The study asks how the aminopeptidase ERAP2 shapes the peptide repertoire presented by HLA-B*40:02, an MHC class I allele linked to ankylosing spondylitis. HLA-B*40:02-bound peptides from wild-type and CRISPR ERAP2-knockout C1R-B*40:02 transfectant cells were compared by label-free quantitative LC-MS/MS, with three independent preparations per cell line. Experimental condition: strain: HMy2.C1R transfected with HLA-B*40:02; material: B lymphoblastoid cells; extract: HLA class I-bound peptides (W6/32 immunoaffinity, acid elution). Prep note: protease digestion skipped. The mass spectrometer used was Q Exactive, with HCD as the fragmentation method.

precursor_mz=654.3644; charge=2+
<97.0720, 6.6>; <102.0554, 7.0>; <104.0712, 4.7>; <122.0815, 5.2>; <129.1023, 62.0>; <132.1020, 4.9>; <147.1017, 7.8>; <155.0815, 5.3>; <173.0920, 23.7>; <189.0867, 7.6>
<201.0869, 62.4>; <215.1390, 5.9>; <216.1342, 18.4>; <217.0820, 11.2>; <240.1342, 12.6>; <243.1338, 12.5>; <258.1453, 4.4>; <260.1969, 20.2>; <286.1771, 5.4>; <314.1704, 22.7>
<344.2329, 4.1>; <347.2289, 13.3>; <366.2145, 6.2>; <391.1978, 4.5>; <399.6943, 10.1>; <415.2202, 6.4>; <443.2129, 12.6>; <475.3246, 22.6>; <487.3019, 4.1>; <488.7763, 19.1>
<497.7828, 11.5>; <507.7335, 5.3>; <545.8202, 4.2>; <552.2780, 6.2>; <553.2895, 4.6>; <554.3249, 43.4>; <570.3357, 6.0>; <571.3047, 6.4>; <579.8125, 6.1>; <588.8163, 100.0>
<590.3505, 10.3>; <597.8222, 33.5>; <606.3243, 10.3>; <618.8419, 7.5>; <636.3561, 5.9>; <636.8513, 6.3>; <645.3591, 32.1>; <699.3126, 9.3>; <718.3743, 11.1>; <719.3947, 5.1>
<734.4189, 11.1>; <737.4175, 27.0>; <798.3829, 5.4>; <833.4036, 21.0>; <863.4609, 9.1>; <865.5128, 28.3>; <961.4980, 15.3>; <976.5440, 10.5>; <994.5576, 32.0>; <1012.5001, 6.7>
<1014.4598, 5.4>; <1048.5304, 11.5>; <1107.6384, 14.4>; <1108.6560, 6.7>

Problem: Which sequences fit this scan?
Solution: {"AEIEKFDKSKL": "99%"}

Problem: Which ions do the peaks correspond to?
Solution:
- 588.8163: b10++
- 201.0869: b2+
- 554.3249: y9++
- 645.3591: precursor-H2O++
- 994.5576: y8+
- 865.5128: y7+
- 737.4175: y6+
- 173.0920: a2+
- 314.1704: b3+
- 475.3246: y4+
- 833.4036: b7+
- 260.1969: y2+
- 488.7763: y8-H2O++
- 216.1342: int KS
- 961.4980: b8+
- 1107.6384: y9+
- 347.2289: y3+
- 443.2129: b4+
- 240.1342: int EK-H2O
- 243.1338: int EI
- 497.7828: y8++
- 1048.5304: b9+
- 718.3743: b6+
- 976.5440: y8-H2O+
- 590.3505: y5+
- 618.8419: y10++
- 102.0554: immonium E
- 415.2202: a4+
- 571.3047: b5+
- 579.8125: b10-H2O++
- 215.1390: int EI-CO
- 286.1771: a3+
- 132.1020: y1+
- 391.1978: int KFD
- 258.1453: int EK

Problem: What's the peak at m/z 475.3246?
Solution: At m/z 475.3246 the ion is y4+, which denotes the last 4 residues (KSKL), charge 1+.

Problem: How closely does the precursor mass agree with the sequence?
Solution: m/z calculated: 654.3639. Resulting error: +0.7 ppm.